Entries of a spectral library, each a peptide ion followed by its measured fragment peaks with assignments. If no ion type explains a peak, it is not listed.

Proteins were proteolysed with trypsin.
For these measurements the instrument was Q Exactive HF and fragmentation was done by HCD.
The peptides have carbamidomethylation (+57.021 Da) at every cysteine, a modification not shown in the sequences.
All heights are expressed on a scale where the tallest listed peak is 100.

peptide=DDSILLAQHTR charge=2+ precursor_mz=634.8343
101.0715 6 immonium Q
110.0721 11 immonium H
158.0921 3 y1-NH3
173.1290 10 internal SI-CO
175.1192 25 y1
183.1126 3 internal SI-H2O
185.1295 4 internal LA
199.1806 8 internal IL-CO
201.1241 10 internal SI
203.0666 8 a2
227.1758 8 internal IL
231.0616 36 b2
276.1677 13 y2
290.0986 7 a3
300.0830 55 b3-H2O
306.6635 3 y5 2+
318.0932 59 b3
363.2079 9 y6 2+
396.1981 6 y3-NH3
403.1847 7 a4
413.1664 35 b4-H2O
413.2272 17 y3
419.7484 7 y7 2+
431.1780 17 b4
476.2919 3 y8 2+
516.2646 3 a5
519.8015 4 y9 2+
523.2712 3 y4-H2O
526.2488 4 b5-H2O
541.2866 23 y4
544.2631 9 b5
594.3084 4 y5-H2O
595.2944 4 y5-NH3
612.3227 81 y5
708.3779 7 y6-NH3
725.4069 100 y6
821.4621 7 y7-NH3
838.4912 97 y7
856.4453 3 b8
951.5672 9 y8
Probability: 0.99

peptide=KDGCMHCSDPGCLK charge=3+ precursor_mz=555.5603
101.1080 5 a1
104.0531 8 immonium M
110.0715 76 immonium H
129.1023 53 y1-H2O
130.0863 17 y1-NH3
133.0428 27 immonium C(cam)
147.1127 20 y1
260.1964 11 y2
269.1050 5 internal MH
315.1118 23 internal PGC
333.0869 6 internal DGC
356.6302 5 b6-NH3 2+
363.0966 8 internal CSD
365.1440 5 b6 2+
420.2270 5 y3
428.1928 5 internal PGCL
477.2509 6 y4
500.1524 9 internal HCSD
537.2297 6 y9 2+
546.1850 15 b9 2+
574.3002 100 y5
592.2161 7 b5
623.2240 10 b11 2+
711.2755 6 y12 2+
712.2596 5 b6-NH3
729.2806 10 b6
768.7913 8 y13 2+
776.3608 7 y7
936.3849 13 y8
Probability: 0.99

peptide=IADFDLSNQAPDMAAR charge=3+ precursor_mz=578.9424
101.0714 13 immonium Q
112.0871 5 immonium R-NH3
120.0810 23 immonium F
143.0819 3 internal AA
157.1087 3 y1-H2O
157.1338 14 a2
158.0924 9 y1-NH3
175.1192 41 y1
184.0725 5 internal SN-H2O
185.0928 4 internal PD-CO
185.1290 14 b2
187.0727 3 internal AD
200.1041 3 internal QA
201.1235 6 internal LS
202.0820 9 internal SN
213.0870 12 internal PD
235.1080 7 internal DF-CO
243.1090 8 internal NQ
246.1558 3 y2
263.1023 7 internal DF
300.1570 8 b3
317.1935 5 y3
330.1406 3 internal SNQ
330.6600 15 y6 2+
344.1262 3 internal PDM
378.1294 12 internal DFD
415.1674 5 internal APDM
421.2066 5 y8-H2O 2+
448.2327 45 y4
449.1678 7 internal ADFD
546.2391 3 y5-NH3
562.2564 31 b5
660.3138 100 y6
675.3432 5 b6
731.3528 15 y7
762.3661 4 b7
842.3840 5 y8-NH3
876.4086 4 b8
Probability: 0.99

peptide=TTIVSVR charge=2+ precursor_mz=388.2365
112.0871 7 immonium R-NH3
158.0918 16 y1-NH3
159.1123 4 internal VS-CO
175.1057 27 a2
175.1188 66 y1
185.0917 22 b2-H2O
185.1645 12 internal IV-CO
187.1080 8 internal VS
187.1440 31 internal TI-CO
197.1276 4 internal TI-H2O
203.1023 31 b2
213.1595 5 internal IV
215.1389 12 internal TI
257.1600 6 y2-NH3
274.1862 4 y2
282.1786 3 internal IVS-H2O
298.1746 9 b3-H2O
300.1933 4 internal IVS
344.1913 13 y3-NH3
361.2188 45 y3
443.2600 4 y4-NH3
460.2871 100 y4
556.3451 2 y5-NH3
573.3712 94 y5
656.4084 3 y6-H2O
674.4210 11 y6
Probability: 0.99